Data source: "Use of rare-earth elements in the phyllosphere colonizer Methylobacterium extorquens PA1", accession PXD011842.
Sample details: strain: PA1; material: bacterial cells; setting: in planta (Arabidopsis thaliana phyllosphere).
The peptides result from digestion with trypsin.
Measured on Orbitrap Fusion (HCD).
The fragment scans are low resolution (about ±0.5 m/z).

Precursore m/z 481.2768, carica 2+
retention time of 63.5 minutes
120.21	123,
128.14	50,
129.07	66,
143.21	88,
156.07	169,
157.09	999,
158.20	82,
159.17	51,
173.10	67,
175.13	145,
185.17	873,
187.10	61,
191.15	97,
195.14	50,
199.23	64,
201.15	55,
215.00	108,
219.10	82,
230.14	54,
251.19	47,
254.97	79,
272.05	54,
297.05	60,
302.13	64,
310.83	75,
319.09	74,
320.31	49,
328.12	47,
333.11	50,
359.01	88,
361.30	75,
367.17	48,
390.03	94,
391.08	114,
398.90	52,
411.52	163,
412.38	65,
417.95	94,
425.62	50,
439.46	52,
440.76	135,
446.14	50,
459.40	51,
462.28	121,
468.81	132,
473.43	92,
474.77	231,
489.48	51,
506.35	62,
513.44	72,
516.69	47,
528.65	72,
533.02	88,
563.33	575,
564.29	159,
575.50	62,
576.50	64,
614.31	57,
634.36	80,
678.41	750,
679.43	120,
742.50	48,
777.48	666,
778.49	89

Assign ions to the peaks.
y1 (175.13), y4 (506.35), y5 (563.33), y6 (678.41), y7 (777.48), b2 (185.17), a2 or y1-H2O (157.09), immonium F (120.21), y5 isotope (564.29), y6 isotope (679.43), y7 isotope (778.49)

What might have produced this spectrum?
{"ALVDGFALR": "near certain, 99%"}

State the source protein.
Molybdopterin molybdenumtransferase (KEC54_15925, A0AAX3WAD9), residues 75 to 83 (not unique: other genes encoding it, 1).

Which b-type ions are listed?
b2.

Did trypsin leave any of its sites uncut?
It has none.

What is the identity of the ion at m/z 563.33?
m/z 563.33 is y5: the last 5 residues (GFALR), charge 1+.